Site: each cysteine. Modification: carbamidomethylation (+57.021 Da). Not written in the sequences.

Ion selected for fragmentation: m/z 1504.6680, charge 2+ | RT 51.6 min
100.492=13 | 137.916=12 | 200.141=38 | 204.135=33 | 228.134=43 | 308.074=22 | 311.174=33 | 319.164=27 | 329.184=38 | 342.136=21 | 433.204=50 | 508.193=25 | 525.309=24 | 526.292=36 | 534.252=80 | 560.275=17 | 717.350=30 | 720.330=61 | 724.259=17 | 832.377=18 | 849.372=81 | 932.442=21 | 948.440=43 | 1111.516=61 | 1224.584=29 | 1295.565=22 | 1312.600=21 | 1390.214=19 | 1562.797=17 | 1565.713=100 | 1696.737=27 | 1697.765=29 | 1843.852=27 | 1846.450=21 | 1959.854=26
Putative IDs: {"QVTLTCM[Oxidation]VTDFMPEDIYVEWTNN[Deamidated]GK": 0.98}
Mods: oxidation on M7 and deamidation on N23
Precursor mass error: -2.5 ppm
Bond coverage: 14 of 24
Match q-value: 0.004
Neutral mass: 3007.321 Da
Residues whose order the peaks leave open: Q1-V2, L4-D10, P13-D15, G24-K25
Fragment matches: 200.141: a2 | 204.135: y2 | 228.134: b2 | 308.074: int(CM[Oxidation]) | 311.174: b3-H2O | 319.164: y3 | 329.184: b3 | 433.204: y4 | 508.193: int(TCM[Oxidation]V) | 525.309: b5-H2O | 526.292: b5-NH3 | 534.252: y5 | 717.350: int(PEDIYV) | 720.330: y6 | 832.377: b7-H2O | 849.372: y7 | 948.440: y8 | 1111.516: y9 | 1224.584: y10 | 1295.565: b11-NH3 | 1312.600: b11 | 1565.713: y13 | 1696.737: y14 | 1843.852: y15

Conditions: The sample was prepared from Rattus norvegicus. enzyme=trypsin. The instrument was LTQ Orbitrap Elite.